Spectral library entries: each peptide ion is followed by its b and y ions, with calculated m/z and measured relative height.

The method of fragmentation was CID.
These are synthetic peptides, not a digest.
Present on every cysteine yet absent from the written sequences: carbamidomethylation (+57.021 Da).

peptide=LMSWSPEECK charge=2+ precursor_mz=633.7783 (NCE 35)
245.132 180 b2
307.143 60 y2
332.164 90 b3
436.186 30 y3
468.200 10 y7++
511.716 150 y8++
518.243 60 b4
565.229 10 y4
577.236 120 y9++
605.275 100 b5
662.281 380 y5
749.313 519 y6
831.371 30 b7
935.393 230 y7
960.413 50 b8
1022.425 999 y8
1120.444 30 b9
1153.465 20 y9

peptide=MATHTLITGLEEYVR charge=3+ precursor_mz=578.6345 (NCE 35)
175.119 60 y1
274.187 130 y2
328.165 20 b6++
348.172 80 y5++
384.707 60 b7++
404.714 130 y6++
433.224 160 y7++
435.231 130 b8++
437.251 350 y3
441.191 20 b4
463.742 280 b9++
483.748 589 y8++
520.284 390 b10++
540.290 90 y9++
542.239 20 b5
566.293 779 y4
584.805 50 b11++
649.326 240 b12++
655.323 110 b6
695.336 999 y5
715.886 20 y12++
730.858 210 b13++
766.409 80 y13++
768.407 370 b7
780.392 260 b14++
801.928 60 y14++
808.420 140 y6
865.441 230 y7
869.455 190 b8
926.476 330 b9
966.489 140 y8
1039.560 110 b10
1168.603 10 b11

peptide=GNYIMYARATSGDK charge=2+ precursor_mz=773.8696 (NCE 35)
262.140 40 y2
319.161 50 y3
335.135 320 b3
367.693 30 y7++
403.212 110 y8++
406.193 190 y4
448.219 100 b4
484.743 80 y9++
507.241 80 y5
550.264 180 y10++
571.277 20 b10++
578.278 100 y6
579.260 90 b5
606.806 460 y11++
614.793 30 b11++
643.303 60 b12++
688.337 509 y12++
700.817 110 b13++
734.379 230 y7
742.323 849 b6
745.359 240 y13++
805.416 410 y8
813.360 50 b7
968.480 669 y9
969.461 370 b8
1040.498 100 b9
1099.520 999 y10
1141.546 250 b10
1212.604 180 y11
1228.578 100 b11
1285.599 100 b12
1375.667 10 y12
1400.626 380 b13

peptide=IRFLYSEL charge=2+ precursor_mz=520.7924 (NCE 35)
261.145 110 y2
270.192 130 b2
348.177 250 y3
390.724 20 b6++
417.261 30 b3
455.245 859 b7++
464.250 140 y7++
511.240 999 y4
530.345 380 b4
624.324 20 y5
693.408 599 b5
771.392 160 y6
780.440 270 b6
909.483 849 b7
927.493 30 y7

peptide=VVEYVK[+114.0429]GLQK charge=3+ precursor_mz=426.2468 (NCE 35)
147.113 50 y1
199.144 240 b2
275.171 40 y2
328.187 30 b3
344.211 240 y5++
388.255 150 y3
393.745 120 y6++
416.732 110 b6++
445.277 270 y4
475.277 190 y7++
491.250 80 b4
539.798 999 y8++
565.814 20 b9++
589.332 420 y9++
590.318 150 b5
687.415 70 y5
786.483 20 y6

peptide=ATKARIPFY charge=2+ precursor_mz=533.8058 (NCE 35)
173.092 30 b2
182.081 60 y1
301.187 30 b3
329.150 90 y2
369.735 30 b7++
372.224 60 b4
426.202 480 y3
443.269 649 b8++
447.763 999 y7++
498.287 310 y8++
528.325 90 b5
539.286 20 y4
641.409 739 b6
695.388 190 y5
738.462 50 b7
766.425 719 y6
885.531 180 b8
894.520 210 y7